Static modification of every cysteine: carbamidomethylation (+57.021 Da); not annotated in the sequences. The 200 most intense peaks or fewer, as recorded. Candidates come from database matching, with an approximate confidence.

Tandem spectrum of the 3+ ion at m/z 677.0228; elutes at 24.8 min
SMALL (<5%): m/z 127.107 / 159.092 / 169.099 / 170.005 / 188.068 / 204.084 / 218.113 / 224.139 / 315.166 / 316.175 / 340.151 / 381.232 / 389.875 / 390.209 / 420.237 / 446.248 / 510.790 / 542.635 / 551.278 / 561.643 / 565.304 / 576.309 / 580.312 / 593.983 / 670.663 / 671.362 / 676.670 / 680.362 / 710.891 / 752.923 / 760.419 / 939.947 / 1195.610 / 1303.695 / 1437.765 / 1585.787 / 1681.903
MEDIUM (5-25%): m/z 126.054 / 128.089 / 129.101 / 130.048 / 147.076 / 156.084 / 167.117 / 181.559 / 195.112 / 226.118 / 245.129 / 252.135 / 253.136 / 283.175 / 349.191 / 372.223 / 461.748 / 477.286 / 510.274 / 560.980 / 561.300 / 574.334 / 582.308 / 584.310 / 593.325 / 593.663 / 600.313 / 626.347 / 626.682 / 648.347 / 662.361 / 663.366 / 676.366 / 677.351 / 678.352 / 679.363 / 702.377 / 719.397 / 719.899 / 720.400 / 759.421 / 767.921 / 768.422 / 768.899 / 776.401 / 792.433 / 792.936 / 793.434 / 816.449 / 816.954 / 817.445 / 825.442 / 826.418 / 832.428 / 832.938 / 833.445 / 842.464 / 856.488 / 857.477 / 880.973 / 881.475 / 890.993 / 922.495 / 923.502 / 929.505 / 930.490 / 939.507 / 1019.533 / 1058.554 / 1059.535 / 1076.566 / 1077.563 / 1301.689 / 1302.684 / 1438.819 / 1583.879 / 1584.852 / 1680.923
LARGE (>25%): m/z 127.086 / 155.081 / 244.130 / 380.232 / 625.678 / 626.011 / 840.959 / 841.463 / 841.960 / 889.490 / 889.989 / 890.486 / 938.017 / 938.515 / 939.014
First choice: GPPPPPGKPQGPPPQGGNKPQ (99%)
Error: -3.7 ppm | Share of listed intensity explained: 68% | Backbone bonds with an ion: 13 of 20 | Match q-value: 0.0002 | Residues the ladder does not order: G1-P2, P6-G7, K8-Q10, Q15-N18
Annotated peaks: 127.086 (a2), 128.089 (a2+i), 130.048 (y1-NH3), 147.076 (y1), 155.081 (b2), 156.084 (b2+i), 167.117 (PP-CO internal), 195.112 (PP internal), 224.139 (a3), 226.118 (y2-H2O), 244.130 (y2), 252.135 (b3), 253.136 (b3+i), 349.191 (b4), 372.223 (y3), 380.232 (PPGK internal), 381.232 (PPGK internal+i), 446.248 (b5), 461.748 (y9^2), 477.286 (PPPGK internal), 510.274 (y10^2), 574.334 (PPPPGK internal), 582.308 (b7-H2O), 600.313 (b7), 671.362 (parent-NH3^3), 792.433 (y16^2), 792.936 (y16^2+i), 793.434 (y16^2+2i), 825.442 (y8), 832.428 (y17-NH3^2), 832.938 (y17-NH3^2+i), 833.445 (y17-NH3^2+2i), 840.959 (y17^2), 841.463 (y17^2+i), 841.960 (y17^2+2i), 842.464 (y17^2+3i), 880.973 (y18-NH3^2), 881.475 (y18-NH3^2+i), 889.490 (y18^2), 889.989 (y18^2+i), 890.486 (y18^2+2i), 890.993 (y18^2+3i), 922.495 (y9), 923.502 (y9+i), 929.505 (y19-NH3^2), 938.017 (y19^2), 938.515 (y19^2+i), 939.014 (y19^2+2i), 1019.533 (y10), 1059.535 (y11-NH3), 1076.566 (y11), 1077.563 (y11+i), 1301.689 (b14), 1302.684 (b14+i), 1303.695 (b14+2i), 1680.923 (y17)

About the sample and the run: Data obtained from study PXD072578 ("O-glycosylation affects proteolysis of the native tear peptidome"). Organism: Homo sapiens. Digestion enzyme: none used. Acquisition: HCD on Orbitrap Eclipse.